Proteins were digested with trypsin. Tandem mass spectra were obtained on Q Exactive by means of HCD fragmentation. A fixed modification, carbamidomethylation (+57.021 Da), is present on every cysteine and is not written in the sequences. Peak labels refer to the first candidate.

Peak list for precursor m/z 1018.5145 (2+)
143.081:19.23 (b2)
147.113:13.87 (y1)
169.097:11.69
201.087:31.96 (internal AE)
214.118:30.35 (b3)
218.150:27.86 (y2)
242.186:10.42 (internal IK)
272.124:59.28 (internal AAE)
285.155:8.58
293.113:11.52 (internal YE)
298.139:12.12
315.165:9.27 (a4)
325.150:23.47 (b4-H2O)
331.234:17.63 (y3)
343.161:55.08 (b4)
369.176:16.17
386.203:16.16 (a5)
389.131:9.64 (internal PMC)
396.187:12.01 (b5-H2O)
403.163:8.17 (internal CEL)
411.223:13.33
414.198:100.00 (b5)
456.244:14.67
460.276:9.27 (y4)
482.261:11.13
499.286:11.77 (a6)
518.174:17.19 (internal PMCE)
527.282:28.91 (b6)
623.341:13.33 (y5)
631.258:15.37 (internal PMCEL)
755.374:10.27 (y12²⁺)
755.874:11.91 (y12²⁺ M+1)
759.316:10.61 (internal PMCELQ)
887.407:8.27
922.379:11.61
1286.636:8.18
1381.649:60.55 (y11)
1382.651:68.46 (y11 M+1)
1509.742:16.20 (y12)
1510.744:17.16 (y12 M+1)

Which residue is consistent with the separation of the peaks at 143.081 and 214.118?
With a residue mass of 71.037, alanine (A) matches the gap of 71.037.

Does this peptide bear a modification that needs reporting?
No modification to report.

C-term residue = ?
K, that is, lysine.

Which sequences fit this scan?
AAAEAIKPMCELQYELAK (very high, 99%)